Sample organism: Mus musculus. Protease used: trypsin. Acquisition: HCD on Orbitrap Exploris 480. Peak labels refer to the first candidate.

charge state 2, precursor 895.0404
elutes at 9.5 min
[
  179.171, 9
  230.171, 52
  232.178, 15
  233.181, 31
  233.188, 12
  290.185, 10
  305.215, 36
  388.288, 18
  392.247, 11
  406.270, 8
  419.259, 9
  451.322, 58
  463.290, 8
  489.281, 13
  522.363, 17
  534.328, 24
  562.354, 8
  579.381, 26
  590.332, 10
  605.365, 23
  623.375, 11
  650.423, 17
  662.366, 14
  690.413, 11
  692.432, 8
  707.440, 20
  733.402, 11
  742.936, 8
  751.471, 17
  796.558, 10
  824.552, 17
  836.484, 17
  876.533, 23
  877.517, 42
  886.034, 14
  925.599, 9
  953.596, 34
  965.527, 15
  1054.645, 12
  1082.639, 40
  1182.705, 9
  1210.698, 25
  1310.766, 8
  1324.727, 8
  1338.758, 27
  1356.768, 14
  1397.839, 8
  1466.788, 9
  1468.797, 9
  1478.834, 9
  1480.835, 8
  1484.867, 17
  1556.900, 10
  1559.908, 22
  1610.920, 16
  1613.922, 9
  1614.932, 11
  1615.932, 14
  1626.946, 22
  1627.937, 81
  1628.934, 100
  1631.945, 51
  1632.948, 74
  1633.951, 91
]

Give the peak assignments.
305.215	intact tag
392.247	b1
451.322	y1
562.354	y2-NH3
579.381	y2
690.413	y3-NH3
707.440	y3
796.558	a2
824.552	b2
836.484	y4
886.034	p-H2O^2
925.599	a3
953.596	b3
965.527	y5
1054.645	a4
1082.639	b4
1182.705	a5
1210.698	b5
1310.766	a6
1338.758	b6
1397.839	y6

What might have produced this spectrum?
1. (+304.21)-SK(+304.21)EEQQK(+304.21)	high

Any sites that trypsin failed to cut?
1 left uncut: after K2.

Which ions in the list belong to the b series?
b1, b2, b3, b4, b5 and b6.

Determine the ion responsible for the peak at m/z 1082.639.
m/z 1082.639 represents b4, namely the first 4 residues (SKEE), charge 1+.